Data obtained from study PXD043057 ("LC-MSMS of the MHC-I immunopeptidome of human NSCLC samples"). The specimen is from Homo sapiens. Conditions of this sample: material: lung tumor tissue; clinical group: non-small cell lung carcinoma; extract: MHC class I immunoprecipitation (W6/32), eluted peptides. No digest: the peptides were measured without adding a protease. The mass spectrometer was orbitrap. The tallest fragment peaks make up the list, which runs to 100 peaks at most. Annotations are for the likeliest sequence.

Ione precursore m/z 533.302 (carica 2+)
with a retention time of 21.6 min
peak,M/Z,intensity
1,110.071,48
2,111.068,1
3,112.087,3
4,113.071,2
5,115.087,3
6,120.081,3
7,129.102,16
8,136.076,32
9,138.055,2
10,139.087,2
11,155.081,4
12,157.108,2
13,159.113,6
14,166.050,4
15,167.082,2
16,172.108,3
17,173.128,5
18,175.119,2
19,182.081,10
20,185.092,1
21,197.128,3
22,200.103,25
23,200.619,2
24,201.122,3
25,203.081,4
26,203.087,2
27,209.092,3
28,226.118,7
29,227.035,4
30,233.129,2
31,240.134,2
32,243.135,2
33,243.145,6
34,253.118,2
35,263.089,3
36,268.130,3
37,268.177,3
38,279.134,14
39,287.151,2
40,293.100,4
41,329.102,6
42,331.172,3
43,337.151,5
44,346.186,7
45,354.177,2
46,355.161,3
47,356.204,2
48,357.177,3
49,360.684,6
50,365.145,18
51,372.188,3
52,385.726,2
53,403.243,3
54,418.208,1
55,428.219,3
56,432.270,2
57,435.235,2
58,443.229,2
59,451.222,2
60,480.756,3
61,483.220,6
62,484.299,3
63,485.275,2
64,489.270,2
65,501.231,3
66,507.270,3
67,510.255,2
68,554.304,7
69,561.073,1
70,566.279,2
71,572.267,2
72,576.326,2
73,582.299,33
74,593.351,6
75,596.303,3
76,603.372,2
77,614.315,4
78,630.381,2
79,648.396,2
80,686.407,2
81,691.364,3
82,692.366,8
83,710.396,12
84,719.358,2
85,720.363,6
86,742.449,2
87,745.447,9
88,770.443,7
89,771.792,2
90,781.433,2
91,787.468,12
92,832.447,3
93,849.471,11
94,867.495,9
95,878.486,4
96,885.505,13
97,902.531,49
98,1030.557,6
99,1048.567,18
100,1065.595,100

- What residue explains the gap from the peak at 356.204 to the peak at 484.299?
  Gap: 128.095 | Match: lysine (K) | Residue mass: 128.095

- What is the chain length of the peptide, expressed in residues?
  8 amino acid residues.

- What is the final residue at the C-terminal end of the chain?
  The residue is tyrosine (Y).

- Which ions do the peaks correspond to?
  immonium R-NH3 (112.087); immonium F (120.081); immonium Y (136.076); a2 (172.108); y1 (182.081); b2 (200.103); y2 (279.134); b3 (356.204); b6-NH3 2+ (385.726); y3-NH3 (418.208); internal-RKF (432.270); y3 (435.235); b4 (484.299); y7-NH3 2+ (489.270); y4 (582.299); y5 (710.396); b6-NH3 (770.443); b6 (787.468); y6-NH3 (849.471); b7-NH3 (867.495); parent (1065.595)

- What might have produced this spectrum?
  1) AQRKFRPY (99%)

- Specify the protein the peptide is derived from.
  Ribosomal RNA-processing protein 7 homolog A (RRP7A, Q9Y3A4), residues 273 to 280; the same sequence is also encoded elsewhere (other genes: 1).

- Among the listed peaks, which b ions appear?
  b2, b3, b4 and b6.

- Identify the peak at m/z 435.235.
  That's y3 at m/z 435.235, in other words the last 3 residues (RPY), charge 1+.

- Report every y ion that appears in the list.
  y1, y2, y3, y4 and y5.